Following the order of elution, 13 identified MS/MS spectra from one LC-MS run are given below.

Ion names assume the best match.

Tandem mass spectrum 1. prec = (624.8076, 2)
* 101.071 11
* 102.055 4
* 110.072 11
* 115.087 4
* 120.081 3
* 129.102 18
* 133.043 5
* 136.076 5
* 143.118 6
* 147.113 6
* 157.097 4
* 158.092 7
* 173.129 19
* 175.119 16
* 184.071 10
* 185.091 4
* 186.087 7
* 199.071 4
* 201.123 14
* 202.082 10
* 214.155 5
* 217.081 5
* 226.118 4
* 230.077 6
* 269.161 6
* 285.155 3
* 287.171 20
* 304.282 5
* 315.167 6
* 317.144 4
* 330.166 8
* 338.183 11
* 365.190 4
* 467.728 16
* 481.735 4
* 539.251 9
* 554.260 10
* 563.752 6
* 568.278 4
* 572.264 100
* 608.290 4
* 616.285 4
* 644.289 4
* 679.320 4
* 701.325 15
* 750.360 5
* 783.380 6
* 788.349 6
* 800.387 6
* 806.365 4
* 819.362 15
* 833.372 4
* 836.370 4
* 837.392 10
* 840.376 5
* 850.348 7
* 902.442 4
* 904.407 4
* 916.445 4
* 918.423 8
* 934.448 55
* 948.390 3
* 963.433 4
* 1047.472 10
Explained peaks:
934.448 y10
287.171 y3-H2O
129.102 y1-H2O
467.728 y10^2+
201.123 y2-NH3
184.071 b3-H2O
837.392 y9
202.082 b3
147.113 y1
315.167 b4
750.360 y8
916.445 y10-H2O
679.320 y7
616.285 precursor-NH3^2+
102.055 imm(E)
608.290 y6
Top candidate: GSGLPSAAESSSAK, firm
Elemental formula: C50H85N15O22 | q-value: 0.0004 | Source protein: Transcription factor/nuclear export subunit 2 (TGGT1_270930, S7V4E6) | Order not fixed by the main ion series: G1-G3, E9-A13
Apparently also in the isolation window: TVEVGNTDAEGR [z=2] - y1 175.119, b3 330.166, y8 819.362, y9 918.423, y10 1047.472

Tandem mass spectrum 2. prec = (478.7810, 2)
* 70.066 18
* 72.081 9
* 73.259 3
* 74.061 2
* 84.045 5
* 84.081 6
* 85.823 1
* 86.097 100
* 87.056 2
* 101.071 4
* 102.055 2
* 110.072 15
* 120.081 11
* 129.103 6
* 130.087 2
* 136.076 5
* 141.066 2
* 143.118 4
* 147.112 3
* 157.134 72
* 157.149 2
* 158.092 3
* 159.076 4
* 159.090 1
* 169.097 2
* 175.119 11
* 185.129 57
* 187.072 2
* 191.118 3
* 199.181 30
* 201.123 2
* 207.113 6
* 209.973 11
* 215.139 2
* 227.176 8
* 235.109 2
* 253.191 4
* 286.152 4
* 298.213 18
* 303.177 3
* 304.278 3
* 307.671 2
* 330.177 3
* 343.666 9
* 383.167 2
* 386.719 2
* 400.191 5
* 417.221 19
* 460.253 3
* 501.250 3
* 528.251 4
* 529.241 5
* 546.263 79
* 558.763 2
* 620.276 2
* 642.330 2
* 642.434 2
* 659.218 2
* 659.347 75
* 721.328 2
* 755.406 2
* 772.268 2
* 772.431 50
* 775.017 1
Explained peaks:
86.097 imm(L/I)
546.263 y4
659.347 y5
157.134 a2
185.129 b2
772.431 y6
199.181 int. LL-CO
417.221 y3
298.213 b3
175.119 y1
227.176 int. LL
84.045 imm(E-H2O)
529.241 y4-NH3
400.191 y3-NH3
528.251 y4-H2O
101.071 imm(Q)
286.152 y2-NH3
158.092 y1-NH3
303.177 y2
330.177 y5^2+
755.406 y6-NH3
386.719 y6^2+
102.055 imm(E)
87.056 imm(N)
Top candidate: ALLIENQR, firm
Elemental formula: C41H73N13O13 | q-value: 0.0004 | Source protein: Toxofilin (TGGT1_214080, A0A125YQJ5) | Order not fixed by the main ion series: A1-L2

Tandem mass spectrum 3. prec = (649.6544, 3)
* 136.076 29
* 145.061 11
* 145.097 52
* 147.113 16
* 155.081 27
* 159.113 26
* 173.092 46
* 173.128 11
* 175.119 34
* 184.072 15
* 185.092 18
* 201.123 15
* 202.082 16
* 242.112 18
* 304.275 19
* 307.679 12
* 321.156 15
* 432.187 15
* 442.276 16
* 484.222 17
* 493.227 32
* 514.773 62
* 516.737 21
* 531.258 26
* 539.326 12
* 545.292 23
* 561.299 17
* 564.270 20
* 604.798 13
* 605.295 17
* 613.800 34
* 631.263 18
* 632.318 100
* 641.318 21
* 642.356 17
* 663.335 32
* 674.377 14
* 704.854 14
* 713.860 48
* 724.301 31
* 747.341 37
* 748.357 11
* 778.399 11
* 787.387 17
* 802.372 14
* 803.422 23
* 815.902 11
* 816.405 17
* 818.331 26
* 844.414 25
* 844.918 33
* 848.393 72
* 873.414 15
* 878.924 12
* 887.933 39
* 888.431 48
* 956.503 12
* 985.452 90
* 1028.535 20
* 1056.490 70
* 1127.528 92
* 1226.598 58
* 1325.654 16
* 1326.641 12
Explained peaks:
632.318 y5
1127.528 y10
985.452 y8
848.393 y7
1056.490 y9
1226.598 y11
145.097 a2
713.860 y13^2+
888.431 y17^2+ isotope
173.092 b2
887.933 y17^2+
747.341 y6
613.800 y11^2+
175.119 y1
844.918 y16^2+ isotope
493.227 y8^2+
663.335 y12^2+
155.081 b2-H2O
844.414 y16^2+
545.292 y4
564.270 y10^2+
185.092 int. SP
242.112 b3-H2O
787.387 y14^2+
816.405 y15^2+ isotope
484.222 y8-H2O^2+
605.295 y11-NH3^2+
202.082 int. SGG
1325.654 y12
201.123 int. TV
184.072 int. SGG-H2O
704.854 y13-H2O^2+
604.798 y11-H2O^2+
878.924 y17-H2O^2+
145.061 int. SG
173.128 int. TV-CO
815.902 y15^2+
Top candidate: ATSGGFTVVAAHTDSPC[Carbamidomethyl]LR, firm
Elemental formula: C82H131N25O28S | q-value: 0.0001 | Source protein: aspartyl aminopeptidase (TGGT1_297970, S7UJV5) | Order not fixed by the main ion series: A1-T2, P16-L18

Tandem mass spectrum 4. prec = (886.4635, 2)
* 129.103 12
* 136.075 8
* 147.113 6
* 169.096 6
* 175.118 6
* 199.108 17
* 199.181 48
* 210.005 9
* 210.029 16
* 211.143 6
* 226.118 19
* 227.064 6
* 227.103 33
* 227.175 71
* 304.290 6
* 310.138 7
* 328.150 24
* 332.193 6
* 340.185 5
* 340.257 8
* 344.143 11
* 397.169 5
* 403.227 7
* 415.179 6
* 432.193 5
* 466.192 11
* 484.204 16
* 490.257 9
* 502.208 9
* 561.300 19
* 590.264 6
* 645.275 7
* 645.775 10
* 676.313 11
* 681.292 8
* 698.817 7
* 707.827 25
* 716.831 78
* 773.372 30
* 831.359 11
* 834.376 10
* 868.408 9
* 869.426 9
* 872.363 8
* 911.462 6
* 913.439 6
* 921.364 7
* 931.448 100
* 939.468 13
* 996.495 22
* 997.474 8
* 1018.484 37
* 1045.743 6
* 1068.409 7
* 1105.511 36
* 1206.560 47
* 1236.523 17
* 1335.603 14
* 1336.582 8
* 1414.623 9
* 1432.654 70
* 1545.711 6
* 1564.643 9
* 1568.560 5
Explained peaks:
931.448 y10
716.831 y15^2+
227.175 b2
1432.654 y15
199.181 a2
1206.560 y13
1018.484 y11
1105.511 y12
227.103 int. PE
773.372 y16^2+
707.827 y15-H2O^2+
328.150 int. PET
561.300 y6
199.108 int. PE-CO
1335.603 y14
129.103 y1-H2O
490.257 y5
340.257 b3
403.227 y4
310.138 int. PET-H2O
332.193 y3
147.113 y1
913.439 y10-H2O
211.143 int. LP
415.179 int. PETS
340.185 int. LPE
Top candidate: LILPETSSPSADASAGQK, firm
Elemental formula: C75H126N20O29 | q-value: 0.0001 | Source protein: Uncharacterized protein (TGGT1_314540, S7UTB1) | Order not fixed by the main ion series: P9-D12, G16-Q17

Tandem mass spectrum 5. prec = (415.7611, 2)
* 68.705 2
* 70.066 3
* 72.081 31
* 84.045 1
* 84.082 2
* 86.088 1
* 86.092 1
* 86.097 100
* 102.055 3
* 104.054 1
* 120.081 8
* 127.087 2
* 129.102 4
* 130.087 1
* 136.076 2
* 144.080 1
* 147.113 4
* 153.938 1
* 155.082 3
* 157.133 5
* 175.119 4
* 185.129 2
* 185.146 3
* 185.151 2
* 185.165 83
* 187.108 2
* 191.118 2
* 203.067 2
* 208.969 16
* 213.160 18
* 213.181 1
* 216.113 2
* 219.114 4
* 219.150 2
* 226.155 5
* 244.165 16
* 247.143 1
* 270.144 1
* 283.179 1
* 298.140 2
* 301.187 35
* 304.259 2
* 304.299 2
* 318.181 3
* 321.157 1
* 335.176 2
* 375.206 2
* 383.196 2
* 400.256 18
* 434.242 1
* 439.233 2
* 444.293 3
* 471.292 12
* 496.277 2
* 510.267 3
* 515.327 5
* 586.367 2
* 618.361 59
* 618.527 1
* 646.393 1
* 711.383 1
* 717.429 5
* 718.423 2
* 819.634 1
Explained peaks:
86.097 imm(L/I)
185.165 a2
618.361 y6
301.187 y3
72.081 imm(V)
400.256 y4
213.160 b2
244.165 y2
471.292 y5
120.081 imm(F)
717.429 y7
226.155 y2-H2O
219.114 int. FA
129.102 y1-H2O
147.113 y1
70.066 imm(P)
155.082 int. GP
318.181 int. VFA
375.206 int. FAVG
127.087 int. GP-CO
191.118 int. FA-CO
219.150 int. VF-CO
84.082 imm(K-NH3)
130.087 y1-NH3
283.179 y3-H2O
247.143 int. VF
Top candidate: LVFAVGPK, firm
Elemental formula: C41H67N9O9 | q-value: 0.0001 | Source protein: Uncharacterized protein (TGGT1_221470, S7UKF9) | Order not fixed by the main ion series: none

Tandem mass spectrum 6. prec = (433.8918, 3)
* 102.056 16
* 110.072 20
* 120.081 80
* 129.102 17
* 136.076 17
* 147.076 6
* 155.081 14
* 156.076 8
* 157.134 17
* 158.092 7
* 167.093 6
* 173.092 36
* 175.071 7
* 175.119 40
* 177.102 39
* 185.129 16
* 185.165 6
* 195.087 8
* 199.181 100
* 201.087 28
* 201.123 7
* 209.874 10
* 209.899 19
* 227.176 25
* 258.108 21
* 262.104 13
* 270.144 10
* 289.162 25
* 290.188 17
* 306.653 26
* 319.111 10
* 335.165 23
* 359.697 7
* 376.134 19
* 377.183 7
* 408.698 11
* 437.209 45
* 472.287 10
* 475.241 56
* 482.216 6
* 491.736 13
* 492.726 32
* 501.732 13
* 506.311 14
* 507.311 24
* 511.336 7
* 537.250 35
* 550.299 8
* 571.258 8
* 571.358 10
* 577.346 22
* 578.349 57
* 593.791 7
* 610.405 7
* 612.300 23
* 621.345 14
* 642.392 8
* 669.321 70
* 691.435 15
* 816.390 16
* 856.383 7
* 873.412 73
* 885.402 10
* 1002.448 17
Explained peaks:
199.181 a2
120.081 imm(F)
873.412 y7
669.321 y5
475.241 y3
437.209 y7^2+
175.119 y1
173.092 int. AE-CO
537.250 y9^2+
492.726 y8-H2O^2+
201.087 int. AE
306.653 y4^2+
289.162 y2
227.176 b2
335.165 y5^2+
612.300 y4
258.108 int. AEG
110.072 imm(H)
157.134 int. LA-CO
1002.448 y8
102.056 imm(E)
185.129 int. LA
816.390 y6
501.732 y8^2+
408.698 y6^2+
195.087 int. GH
593.791 y10^2+
856.383 y7-NH3
158.092 y1-NH3
167.093 int. GH-CO
Top candidate: LLAEGFGHWNR, firm
Elemental formula: C60H86N18O15 | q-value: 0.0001 | Source protein: SWI2/SNF2 ISWI-like (AT hook) (TGGT1_273870, S7V4B2) | Order not fixed by the main ion series: none

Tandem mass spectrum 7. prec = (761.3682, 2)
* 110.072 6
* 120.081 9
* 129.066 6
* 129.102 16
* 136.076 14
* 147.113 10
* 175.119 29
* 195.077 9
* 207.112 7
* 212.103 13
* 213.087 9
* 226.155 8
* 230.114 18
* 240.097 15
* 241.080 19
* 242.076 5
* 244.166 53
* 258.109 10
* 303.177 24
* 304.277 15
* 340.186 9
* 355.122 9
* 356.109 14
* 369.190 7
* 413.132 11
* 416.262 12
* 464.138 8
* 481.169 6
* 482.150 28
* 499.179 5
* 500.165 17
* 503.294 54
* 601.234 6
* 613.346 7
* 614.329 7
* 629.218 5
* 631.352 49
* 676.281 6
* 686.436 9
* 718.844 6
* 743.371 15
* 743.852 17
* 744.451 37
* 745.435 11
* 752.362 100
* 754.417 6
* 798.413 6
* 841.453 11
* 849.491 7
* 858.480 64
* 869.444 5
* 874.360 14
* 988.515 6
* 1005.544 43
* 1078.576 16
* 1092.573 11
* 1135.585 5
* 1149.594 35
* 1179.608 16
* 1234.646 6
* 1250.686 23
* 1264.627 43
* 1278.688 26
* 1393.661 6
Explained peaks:
752.362 precursor-H2O^2+
858.480 y7
503.294 y4
631.352 y5
1264.627 y11
1005.544 y8
1149.594 y10
175.119 y1
303.177 y2
241.080 b2-NH3
230.114 a2
500.165 b5-NH3
240.097 b2-H2O
356.109 b3-NH3
874.360 b8-NH3
416.262 y3
1092.573 y9
841.453 y7-NH3
413.132 b4-NH3
258.109 b2
355.122 b3-H2O
120.081 imm(F)
613.346 y5-H2O
614.329 y5-NH3
1393.661 y12
988.515 y8-NH3
499.179 b5-H2O
Top candidate: QEDGSFNLQSIQR, firm
Elemental formula: C63H100N20O24 | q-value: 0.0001 | Source protein: Uncharacterized protein (TGGT1_215220, S7W531) | Order not fixed by the main ion series: N7-L8

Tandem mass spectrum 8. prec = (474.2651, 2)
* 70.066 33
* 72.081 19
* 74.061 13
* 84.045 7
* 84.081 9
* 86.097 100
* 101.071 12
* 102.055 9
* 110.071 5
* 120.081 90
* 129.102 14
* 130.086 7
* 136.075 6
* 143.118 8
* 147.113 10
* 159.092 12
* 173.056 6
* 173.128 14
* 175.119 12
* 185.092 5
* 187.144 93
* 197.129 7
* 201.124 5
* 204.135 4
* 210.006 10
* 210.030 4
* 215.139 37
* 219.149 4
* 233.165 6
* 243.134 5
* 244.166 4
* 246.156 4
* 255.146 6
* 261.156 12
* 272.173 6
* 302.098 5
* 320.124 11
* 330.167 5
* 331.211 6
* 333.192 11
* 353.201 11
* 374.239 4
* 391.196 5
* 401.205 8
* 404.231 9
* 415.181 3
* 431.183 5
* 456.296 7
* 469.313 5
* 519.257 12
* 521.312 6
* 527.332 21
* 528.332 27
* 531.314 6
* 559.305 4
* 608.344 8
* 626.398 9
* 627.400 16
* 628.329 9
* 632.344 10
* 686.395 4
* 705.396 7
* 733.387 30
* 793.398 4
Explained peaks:
86.097 imm(L/I)
187.144 a2
215.139 b2
733.387 y6
129.102 y1-H2O
74.061 a1
159.092 imm(W)
519.257 y4
333.192 y2
147.113 y1
632.344 y5
404.231 y3
84.081 imm(K-NH3)
401.205 int. TLDA
197.129 b2-H2O
130.086 y1-NH3
330.167 int. TLD
Top candidate: TLTLDAWK, firm
Elemental formula: C44H70N10O13 | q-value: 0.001 | Source protein: threonine--tRNA ligase (TGGT1_300260, A0A125YPX4) | Order not fixed by the main ion series: T1-L2

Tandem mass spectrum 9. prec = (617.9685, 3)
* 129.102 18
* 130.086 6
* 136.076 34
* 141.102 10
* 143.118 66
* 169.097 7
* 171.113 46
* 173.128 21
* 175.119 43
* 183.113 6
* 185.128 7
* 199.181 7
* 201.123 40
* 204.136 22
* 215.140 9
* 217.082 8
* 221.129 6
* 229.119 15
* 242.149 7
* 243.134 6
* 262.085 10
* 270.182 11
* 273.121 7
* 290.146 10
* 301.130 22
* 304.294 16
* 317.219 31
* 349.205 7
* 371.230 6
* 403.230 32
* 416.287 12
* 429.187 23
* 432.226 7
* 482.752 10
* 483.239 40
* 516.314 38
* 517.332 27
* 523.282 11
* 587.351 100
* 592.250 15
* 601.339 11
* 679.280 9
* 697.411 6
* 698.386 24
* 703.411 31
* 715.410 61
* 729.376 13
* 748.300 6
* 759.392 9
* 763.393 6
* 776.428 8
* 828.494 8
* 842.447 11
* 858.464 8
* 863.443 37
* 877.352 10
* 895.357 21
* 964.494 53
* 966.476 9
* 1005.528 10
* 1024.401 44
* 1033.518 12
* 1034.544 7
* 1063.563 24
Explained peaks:
587.351 y5
715.410 y6
1024.401 b8
175.119 y1
201.123 int. ID-CO
516.314 y4
136.076 imm(Y)
403.230 y3
698.386 y6-NH3
429.187 b3
301.130 b2
895.357 b7
229.119 int. ID
592.250 b4
877.352 b7-H2O
290.146 y2
215.140 int. EL-CO
679.280 b5
828.494 y7
217.082 int. SE
242.149 int. LQ
185.128 int. AL
273.121 y2-NH3
349.205 y6-H2O^2+
748.300 b6-H2O
243.134 int. EL
Top candidate: YHQYSSEELQALIDR, firm
Elemental formula: C81H122N22O28 | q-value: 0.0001 | Source protein: Proteasome subunit alpha type (TGGT1_249590, A0A125YVM8) | Order not fixed by the main ion series: Y1-H2, S6-E7

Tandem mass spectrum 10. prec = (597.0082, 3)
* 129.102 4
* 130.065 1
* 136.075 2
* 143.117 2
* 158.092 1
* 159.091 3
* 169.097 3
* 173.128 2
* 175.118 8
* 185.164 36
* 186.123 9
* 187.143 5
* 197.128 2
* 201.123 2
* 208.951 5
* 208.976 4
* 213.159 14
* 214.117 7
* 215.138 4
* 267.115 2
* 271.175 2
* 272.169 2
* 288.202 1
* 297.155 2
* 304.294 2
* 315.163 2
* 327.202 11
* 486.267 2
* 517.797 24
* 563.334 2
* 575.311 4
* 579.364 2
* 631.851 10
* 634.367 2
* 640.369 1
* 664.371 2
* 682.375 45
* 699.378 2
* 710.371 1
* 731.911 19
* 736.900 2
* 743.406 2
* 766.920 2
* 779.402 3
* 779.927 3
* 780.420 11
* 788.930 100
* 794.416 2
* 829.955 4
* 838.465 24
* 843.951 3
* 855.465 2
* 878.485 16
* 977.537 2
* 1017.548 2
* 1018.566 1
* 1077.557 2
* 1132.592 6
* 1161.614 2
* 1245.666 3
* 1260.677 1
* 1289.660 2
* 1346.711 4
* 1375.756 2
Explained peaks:
788.930 y13^2+
682.375 y11^2+
185.164 a2
517.797 y8^2+
838.465 y14^2+
731.911 y12^2+
878.485 y7
213.159 b2
327.202 b3
780.420 y13-NH3^2+
631.851 y10^2+
186.123 int. VN-CO
175.118 y1
214.117 int. VN
1132.592 y9-NH3
187.143 int. TI-CO
215.138 int. TI
575.311 y9^2+
829.955 y14-NH3^2+
1346.711 y11-NH3
779.927 y13-H2O^2+
1245.666 y10-NH3
297.155 int. NVT-H2O
563.334 y4
271.175 y2-NH3
173.128 int. VT-CO
197.128 int. TI-H2O
486.267 int. TIDR
201.123 int. VT
315.163 int. NVT
634.367 y5
288.202 y2
158.092 y1-NH3
Top candidate: IVNVTIDRPFAFQIR, firm
Elemental formula: C83H133N23O21 | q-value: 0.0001 | Source protein: Serpin (Serine proteinase inhibitor) superfamily protein (TGGT1_246130, S7V152) | Order not fixed by the main ion series: P9-F10, F12-Q13

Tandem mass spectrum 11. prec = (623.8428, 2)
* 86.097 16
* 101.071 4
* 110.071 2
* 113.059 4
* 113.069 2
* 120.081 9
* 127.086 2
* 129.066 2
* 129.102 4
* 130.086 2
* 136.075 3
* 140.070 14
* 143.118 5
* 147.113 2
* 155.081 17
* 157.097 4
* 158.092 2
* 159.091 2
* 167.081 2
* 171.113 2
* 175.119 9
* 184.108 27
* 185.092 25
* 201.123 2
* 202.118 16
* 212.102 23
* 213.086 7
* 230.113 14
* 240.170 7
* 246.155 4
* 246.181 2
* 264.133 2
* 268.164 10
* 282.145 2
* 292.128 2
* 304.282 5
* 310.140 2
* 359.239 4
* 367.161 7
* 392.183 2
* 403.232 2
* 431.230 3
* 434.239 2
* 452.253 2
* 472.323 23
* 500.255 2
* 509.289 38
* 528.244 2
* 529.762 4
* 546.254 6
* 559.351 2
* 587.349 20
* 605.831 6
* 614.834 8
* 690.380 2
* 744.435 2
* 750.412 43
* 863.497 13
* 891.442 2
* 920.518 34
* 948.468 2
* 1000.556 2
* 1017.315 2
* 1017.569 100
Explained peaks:
1017.569 y9
750.412 y6
509.289 y9^2+
920.518 y8
212.102 b2-H2O
472.323 y4
587.349 y5
155.081 int. PG
202.118 a2
86.097 imm(L/I)
230.113 b2
863.497 y7
268.164 int. PGL
175.119 y1
614.834 precursor-H2O^2+
213.086 b2-NH3
367.161 b4-NH3
546.254 int. PGLYD
143.118 int. GL-CO
101.071 a1
246.155 y2
359.239 y3
136.075 imm(Y)
431.230 int. PGLY
452.253 y8-NH3^2+
127.086 int. PG-CO
392.183 int. LYD
310.140 b3-NH3
158.092 y1-NH3
171.113 int. GL
Top candidate: QTPGLYDLLAR, firm
Elemental formula: C56H91N15O17 | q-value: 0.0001 | Source protein: DNA helicase (TGGT1_237220, S7UQY5) | Order not fixed by the main ion series: Q1-T2

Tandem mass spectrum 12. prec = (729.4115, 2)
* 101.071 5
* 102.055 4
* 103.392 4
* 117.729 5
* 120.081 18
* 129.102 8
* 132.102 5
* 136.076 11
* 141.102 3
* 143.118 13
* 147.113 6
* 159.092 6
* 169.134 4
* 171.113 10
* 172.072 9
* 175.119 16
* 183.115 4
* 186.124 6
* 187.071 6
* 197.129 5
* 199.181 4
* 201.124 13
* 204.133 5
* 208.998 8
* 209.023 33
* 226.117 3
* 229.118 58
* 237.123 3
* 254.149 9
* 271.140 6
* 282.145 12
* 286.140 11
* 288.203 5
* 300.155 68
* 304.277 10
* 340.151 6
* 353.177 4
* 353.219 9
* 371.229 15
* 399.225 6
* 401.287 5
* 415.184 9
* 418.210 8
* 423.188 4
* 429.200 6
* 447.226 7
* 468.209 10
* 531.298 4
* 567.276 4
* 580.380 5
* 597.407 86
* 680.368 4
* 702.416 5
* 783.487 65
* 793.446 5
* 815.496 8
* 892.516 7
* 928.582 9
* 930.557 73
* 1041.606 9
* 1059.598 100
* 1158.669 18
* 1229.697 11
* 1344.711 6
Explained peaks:
1059.598 y8
597.407 y5
930.557 y7
300.155 b3
783.487 y6
229.118 b2
120.081 imm(F)
1158.669 y9
175.119 y1
371.229 a4
201.124 a2
143.118 int. AV-CO
282.145 b3-H2O
1229.697 y10
286.140 int. DAV
171.113 int. AV
415.184 int. DAVE
447.226 int. AVEF
159.092 imm(W)
187.071 int. DA
399.225 b4
401.287 y3
288.203 y2
197.129 int. PV
580.380 y5-NH3
102.055 imm(E)
169.134 int. PV-CO
Top candidate: LDAVEFWPVLLR, firm
Elemental formula: C71H108N16O17 | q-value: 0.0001 | Source protein: HEAT repeat-containing protein (TGGT1_216590, S7UM02) | Order not fixed by the main ion series: L1-D2, P8-V9

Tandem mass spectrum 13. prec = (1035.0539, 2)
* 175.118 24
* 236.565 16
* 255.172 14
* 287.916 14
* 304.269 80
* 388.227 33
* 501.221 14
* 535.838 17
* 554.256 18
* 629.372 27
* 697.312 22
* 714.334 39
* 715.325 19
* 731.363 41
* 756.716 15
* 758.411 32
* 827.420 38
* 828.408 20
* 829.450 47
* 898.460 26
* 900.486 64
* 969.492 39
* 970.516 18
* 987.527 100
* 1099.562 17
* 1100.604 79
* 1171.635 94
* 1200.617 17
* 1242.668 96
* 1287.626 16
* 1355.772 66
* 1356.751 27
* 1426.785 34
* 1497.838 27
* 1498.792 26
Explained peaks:
987.527 y11
1242.668 y14
1171.635 y13
1100.604 y12
1355.772 y15
900.486 y10
829.450 y9
969.492 b11
714.334 b8
827.420 b9
1426.785 y16
388.227 y4
758.411 y8
629.372 y7
1497.838 y17
898.460 b10
175.118 y1
697.312 b8-NH3
554.256 b6-H2O
501.221 b5
Top candidate: DANVTAAALAALSAAEAAVAAAR, firm
Elemental formula: C87H149N27O31 | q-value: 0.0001 | Source protein: Uncharacterized protein (TGGT1_250700, S7V0J5) | Order not fixed by the main ion series: D1-T5, A17-V19

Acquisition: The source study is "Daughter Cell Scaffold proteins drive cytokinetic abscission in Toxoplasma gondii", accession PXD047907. This one is from Toxoplasma gondii GT1. The study characterises Daughter Cell Scaffold proteins (DCS1, DCS2, PP2A-B2/DCS3) needed for cytokinetic abscission in Toxoplasma gondii tachyzoites. HA-tagged auxin-degradable strains and the parental Tir1 strain were used in anti-HA co-immunoprecipitations, with input and bound fractions analysed by mass spectrometry to find interacting partners. Conditions of this sample: material: tachyzoites. Protease for the digest: trypsin. Instrument of acquisition: Q Exactive.